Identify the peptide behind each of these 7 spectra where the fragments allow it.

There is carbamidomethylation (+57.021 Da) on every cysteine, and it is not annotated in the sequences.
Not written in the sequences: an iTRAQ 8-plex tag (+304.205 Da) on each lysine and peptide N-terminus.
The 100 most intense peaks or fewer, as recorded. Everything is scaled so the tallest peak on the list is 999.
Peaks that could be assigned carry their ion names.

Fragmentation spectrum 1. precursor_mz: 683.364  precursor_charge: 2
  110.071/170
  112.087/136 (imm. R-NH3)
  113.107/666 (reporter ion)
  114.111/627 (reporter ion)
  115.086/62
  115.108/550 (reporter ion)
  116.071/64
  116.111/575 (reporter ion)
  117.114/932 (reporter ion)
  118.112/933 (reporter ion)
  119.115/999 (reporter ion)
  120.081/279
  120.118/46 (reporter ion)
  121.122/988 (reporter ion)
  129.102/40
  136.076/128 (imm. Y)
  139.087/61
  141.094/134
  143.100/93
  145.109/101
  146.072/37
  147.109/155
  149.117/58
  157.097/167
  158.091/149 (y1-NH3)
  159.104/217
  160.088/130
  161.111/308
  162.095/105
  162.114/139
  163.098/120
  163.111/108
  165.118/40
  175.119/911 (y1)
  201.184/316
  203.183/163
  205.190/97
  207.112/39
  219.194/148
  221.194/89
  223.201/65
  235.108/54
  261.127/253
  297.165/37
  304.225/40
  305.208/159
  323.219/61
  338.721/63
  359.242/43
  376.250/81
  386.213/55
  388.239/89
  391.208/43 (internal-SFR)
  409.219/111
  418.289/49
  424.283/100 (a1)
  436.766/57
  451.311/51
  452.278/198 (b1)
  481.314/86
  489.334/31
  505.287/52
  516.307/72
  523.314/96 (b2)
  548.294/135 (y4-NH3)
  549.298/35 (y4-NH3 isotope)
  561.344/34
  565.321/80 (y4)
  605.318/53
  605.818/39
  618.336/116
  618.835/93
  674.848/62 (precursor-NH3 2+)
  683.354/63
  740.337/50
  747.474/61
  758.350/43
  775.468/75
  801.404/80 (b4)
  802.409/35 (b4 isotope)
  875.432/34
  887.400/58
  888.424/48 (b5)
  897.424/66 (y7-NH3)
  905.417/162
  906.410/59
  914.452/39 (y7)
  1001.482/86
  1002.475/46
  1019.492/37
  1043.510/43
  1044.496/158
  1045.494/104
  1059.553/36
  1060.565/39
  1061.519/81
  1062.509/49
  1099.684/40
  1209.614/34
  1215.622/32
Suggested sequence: FAYDSFRR (90%)
Elemental formula: C56[13C]7H92N17[15N]O16 | Explained intensity: 56% | Order not shown by the fragments: Y3-D4, F6-R7

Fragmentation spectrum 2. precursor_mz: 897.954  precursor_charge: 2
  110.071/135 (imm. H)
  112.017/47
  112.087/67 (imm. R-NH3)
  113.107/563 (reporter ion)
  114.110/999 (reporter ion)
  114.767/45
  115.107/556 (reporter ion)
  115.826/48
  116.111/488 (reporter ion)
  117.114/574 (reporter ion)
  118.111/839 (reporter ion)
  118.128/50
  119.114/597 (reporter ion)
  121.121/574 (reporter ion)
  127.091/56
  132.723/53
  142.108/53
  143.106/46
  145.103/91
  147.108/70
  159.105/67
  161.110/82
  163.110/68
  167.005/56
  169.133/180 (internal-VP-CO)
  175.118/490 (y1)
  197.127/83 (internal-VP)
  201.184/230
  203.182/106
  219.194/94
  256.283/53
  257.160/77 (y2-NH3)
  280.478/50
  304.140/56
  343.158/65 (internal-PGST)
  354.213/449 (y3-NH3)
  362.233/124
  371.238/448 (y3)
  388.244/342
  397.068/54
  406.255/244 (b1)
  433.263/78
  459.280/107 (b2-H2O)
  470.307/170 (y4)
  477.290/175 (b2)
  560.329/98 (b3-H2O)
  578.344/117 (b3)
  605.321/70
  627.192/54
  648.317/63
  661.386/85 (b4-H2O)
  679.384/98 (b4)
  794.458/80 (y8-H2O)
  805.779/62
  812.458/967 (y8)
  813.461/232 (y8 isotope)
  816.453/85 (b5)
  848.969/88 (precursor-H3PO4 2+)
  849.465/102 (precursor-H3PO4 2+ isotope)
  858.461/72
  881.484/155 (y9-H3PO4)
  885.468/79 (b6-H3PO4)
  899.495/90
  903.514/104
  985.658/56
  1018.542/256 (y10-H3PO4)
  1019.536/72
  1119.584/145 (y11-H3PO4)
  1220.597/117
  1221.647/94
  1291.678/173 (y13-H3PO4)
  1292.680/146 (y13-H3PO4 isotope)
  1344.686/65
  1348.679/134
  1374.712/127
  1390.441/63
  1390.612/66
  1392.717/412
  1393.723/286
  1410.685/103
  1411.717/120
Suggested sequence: TATTHS[Phospho]PGSTVPVR (99%)
Elemental formula: C66[13C]7H124N22[15N]O27P | Explained intensity: 72% | Order not shown by the fragments: P7-T10, P12-V13

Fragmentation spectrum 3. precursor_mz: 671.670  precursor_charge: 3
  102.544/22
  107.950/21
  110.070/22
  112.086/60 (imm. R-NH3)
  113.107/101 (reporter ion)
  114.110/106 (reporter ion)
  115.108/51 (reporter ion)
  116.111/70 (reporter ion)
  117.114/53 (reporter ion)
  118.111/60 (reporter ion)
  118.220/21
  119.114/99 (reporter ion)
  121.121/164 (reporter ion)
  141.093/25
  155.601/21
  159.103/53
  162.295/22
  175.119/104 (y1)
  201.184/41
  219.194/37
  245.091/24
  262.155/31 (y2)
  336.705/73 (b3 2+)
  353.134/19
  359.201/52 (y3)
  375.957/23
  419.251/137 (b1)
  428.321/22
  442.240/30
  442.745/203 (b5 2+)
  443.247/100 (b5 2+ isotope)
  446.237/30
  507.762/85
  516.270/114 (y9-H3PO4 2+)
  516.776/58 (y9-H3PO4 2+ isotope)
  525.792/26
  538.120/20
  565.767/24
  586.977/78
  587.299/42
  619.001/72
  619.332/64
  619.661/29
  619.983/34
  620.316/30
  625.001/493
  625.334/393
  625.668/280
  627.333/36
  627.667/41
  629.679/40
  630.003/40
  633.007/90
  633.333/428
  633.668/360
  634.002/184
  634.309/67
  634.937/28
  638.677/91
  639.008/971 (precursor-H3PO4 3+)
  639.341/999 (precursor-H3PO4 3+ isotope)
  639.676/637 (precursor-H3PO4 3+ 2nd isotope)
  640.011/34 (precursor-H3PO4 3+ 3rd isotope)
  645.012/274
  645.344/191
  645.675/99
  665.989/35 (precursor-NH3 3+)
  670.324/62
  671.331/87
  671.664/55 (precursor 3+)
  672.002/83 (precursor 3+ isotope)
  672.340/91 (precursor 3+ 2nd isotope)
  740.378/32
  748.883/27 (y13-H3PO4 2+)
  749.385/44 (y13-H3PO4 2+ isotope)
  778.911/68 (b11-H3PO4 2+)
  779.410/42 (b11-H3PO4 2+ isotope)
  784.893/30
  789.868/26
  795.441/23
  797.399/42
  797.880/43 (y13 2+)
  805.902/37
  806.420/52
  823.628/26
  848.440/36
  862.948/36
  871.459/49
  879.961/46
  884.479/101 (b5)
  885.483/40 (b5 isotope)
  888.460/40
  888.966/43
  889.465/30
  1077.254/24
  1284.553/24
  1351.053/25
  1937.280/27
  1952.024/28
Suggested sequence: NPRPDLGYNRS[Phospho]PSR (90%)
Elemental formula: C75[13C]7H134N28[15N]O28P | Explained intensity: 50% | Order not shown by the fragments: P2-R3, P4-D5, L6-S11

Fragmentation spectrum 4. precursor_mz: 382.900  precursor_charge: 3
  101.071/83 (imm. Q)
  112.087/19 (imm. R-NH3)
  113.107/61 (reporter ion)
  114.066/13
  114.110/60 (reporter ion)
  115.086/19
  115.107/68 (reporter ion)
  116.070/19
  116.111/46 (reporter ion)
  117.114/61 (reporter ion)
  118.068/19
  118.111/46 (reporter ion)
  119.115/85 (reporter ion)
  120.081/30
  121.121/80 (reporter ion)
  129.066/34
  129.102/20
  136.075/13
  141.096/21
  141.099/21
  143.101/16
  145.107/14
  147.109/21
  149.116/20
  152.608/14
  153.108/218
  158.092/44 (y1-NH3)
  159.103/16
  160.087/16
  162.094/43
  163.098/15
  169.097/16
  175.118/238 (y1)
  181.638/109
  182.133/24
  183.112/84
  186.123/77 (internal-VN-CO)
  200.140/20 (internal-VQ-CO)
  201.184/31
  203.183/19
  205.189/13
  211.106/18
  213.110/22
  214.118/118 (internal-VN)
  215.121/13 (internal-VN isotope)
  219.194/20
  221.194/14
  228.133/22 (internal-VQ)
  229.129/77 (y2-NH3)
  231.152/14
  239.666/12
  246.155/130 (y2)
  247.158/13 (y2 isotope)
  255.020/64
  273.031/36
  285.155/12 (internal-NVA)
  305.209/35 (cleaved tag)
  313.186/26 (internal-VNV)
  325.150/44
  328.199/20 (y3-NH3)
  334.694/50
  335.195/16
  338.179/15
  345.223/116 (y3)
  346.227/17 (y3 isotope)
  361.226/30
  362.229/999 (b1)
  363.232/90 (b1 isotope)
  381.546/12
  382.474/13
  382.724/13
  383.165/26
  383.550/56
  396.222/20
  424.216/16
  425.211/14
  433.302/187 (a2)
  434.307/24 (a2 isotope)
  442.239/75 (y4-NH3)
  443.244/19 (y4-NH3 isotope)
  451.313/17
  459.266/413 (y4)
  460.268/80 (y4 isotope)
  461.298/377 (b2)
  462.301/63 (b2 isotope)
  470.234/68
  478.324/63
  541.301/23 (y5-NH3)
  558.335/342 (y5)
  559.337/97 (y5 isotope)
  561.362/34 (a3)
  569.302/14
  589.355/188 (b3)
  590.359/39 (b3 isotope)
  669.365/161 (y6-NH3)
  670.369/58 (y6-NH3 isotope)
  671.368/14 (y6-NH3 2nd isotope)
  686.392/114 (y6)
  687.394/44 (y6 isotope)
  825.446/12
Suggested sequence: GVQVNVAR (99%)
Elemental formula: C42[13C]7H87N16[15N]O14 | Explained intensity: 76% | Order not shown by the fragments: none

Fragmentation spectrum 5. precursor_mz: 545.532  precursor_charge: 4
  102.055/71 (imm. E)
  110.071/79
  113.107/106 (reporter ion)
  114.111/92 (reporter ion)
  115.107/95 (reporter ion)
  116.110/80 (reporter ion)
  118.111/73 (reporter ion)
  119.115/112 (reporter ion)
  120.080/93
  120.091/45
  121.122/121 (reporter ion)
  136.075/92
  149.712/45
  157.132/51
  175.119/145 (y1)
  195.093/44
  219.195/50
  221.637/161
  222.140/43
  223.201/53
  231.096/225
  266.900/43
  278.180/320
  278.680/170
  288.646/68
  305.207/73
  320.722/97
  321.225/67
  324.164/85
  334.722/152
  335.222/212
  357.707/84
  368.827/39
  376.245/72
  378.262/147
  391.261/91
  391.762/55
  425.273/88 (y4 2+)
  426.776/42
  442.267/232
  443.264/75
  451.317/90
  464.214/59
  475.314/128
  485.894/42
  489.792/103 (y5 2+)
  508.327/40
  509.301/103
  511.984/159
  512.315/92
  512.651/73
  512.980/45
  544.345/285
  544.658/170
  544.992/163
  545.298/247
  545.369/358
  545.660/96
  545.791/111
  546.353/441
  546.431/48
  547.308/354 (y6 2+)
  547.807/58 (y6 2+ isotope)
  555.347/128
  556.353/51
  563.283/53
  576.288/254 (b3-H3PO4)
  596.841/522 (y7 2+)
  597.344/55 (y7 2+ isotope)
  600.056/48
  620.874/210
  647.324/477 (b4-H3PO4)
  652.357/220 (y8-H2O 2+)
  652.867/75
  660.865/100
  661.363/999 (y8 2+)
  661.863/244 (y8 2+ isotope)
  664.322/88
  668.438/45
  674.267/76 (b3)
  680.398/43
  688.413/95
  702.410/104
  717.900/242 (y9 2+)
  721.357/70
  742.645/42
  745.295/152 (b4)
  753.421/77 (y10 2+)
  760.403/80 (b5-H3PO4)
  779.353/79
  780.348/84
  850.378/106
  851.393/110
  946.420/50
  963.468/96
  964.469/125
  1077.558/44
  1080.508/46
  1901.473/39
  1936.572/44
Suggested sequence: S[Phospho]SDAIEVDEELKR (60%); alternatively SS[Phospho]DAIEVDEELKR (40%)

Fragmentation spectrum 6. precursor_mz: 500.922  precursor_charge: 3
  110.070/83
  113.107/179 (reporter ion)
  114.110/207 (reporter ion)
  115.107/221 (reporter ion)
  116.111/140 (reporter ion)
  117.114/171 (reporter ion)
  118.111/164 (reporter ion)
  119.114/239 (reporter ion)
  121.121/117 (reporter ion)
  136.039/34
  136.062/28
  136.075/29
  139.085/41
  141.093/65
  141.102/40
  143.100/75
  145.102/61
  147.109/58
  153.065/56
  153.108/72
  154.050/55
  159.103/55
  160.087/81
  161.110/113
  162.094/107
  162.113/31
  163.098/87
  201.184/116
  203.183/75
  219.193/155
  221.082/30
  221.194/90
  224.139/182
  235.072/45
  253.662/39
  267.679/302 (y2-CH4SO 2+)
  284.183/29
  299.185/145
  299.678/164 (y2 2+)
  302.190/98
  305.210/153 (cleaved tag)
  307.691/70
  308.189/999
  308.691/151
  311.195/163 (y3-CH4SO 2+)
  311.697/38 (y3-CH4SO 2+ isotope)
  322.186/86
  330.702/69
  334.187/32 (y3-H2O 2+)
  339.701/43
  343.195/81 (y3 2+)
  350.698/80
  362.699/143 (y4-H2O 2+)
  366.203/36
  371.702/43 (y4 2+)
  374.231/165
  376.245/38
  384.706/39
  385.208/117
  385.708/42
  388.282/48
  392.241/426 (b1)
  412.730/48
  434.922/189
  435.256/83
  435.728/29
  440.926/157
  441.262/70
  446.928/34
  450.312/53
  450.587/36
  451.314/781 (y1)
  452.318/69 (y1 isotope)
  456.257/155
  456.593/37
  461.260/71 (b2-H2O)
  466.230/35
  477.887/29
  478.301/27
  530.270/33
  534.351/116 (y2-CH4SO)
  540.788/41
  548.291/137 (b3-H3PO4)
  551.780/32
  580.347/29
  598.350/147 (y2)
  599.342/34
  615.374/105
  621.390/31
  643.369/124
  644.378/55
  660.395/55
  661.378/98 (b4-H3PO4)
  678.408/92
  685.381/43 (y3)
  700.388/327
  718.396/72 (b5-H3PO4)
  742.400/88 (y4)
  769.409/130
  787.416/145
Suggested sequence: SSS[Phospho]LGSM[Oxidation]K (60%); alternatively SS[Phospho]SLGSM[Oxidation]K (30%)

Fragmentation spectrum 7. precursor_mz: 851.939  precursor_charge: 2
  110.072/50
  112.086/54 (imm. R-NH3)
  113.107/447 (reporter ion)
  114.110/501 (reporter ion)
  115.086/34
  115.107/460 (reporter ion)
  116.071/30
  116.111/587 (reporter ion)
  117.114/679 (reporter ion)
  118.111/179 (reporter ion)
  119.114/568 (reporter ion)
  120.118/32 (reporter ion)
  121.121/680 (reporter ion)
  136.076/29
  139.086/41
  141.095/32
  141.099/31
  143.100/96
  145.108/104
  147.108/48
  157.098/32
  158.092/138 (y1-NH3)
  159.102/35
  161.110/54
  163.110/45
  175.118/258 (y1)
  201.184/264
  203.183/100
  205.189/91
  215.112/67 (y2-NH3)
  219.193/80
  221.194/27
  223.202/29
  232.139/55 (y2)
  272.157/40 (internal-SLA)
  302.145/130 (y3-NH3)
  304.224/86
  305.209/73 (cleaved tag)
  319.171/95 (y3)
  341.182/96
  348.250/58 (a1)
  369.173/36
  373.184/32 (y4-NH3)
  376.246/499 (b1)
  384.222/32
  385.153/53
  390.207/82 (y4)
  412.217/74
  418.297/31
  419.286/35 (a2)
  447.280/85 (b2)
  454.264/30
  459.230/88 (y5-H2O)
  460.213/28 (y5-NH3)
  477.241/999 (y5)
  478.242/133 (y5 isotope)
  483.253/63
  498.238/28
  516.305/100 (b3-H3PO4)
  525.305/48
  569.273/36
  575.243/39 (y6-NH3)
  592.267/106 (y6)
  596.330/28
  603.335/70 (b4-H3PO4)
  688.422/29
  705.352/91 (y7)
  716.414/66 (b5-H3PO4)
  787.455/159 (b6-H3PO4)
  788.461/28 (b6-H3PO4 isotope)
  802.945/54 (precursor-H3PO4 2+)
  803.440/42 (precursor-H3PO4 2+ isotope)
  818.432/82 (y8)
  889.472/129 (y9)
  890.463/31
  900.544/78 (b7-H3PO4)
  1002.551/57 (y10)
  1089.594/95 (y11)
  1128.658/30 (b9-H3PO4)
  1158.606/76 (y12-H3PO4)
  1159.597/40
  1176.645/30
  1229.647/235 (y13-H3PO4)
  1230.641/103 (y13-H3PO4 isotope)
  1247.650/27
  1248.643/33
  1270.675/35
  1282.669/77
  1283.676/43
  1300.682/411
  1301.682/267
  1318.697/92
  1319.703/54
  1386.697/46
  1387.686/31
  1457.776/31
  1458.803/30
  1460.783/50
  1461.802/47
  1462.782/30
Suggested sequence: AAS[Phospho]SLALLDSASGR (70%); alternatively AASS[Phospho]LALLDSASGR (25%)

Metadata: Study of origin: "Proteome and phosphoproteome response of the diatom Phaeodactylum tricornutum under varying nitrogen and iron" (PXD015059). The sample material stems from Phaeodactylum tricornutum. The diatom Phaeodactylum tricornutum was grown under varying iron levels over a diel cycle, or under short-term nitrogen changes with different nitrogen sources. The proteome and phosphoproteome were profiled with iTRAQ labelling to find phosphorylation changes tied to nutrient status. Digestion enzyme: trypsin. The experiment used LTQ Orbitrap Velos as its mass spectrometer.